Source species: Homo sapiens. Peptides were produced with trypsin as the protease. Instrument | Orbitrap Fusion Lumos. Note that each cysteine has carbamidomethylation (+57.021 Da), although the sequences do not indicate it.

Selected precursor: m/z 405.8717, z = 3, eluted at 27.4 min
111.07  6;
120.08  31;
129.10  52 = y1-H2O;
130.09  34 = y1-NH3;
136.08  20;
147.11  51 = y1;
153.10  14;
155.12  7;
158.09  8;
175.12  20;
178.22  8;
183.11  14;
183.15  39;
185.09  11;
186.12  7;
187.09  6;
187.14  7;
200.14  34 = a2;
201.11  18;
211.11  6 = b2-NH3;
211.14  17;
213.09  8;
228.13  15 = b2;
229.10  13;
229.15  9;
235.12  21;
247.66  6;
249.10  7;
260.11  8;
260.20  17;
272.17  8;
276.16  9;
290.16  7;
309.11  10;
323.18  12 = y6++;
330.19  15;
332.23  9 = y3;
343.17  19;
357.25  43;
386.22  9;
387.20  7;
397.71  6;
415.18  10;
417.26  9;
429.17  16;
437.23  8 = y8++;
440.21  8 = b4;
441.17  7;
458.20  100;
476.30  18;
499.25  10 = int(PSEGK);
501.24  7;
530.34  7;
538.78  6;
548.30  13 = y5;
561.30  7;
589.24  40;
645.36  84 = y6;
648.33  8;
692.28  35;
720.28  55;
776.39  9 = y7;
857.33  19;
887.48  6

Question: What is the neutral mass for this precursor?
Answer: Evaluating 3 × (m/z − 1.00728) gives 1214.593 Da.

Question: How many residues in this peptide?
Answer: Residue count: 11.

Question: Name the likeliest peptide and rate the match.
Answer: NLDPMPSEGKK
ID confidence: high

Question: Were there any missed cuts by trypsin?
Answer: 1: after K10.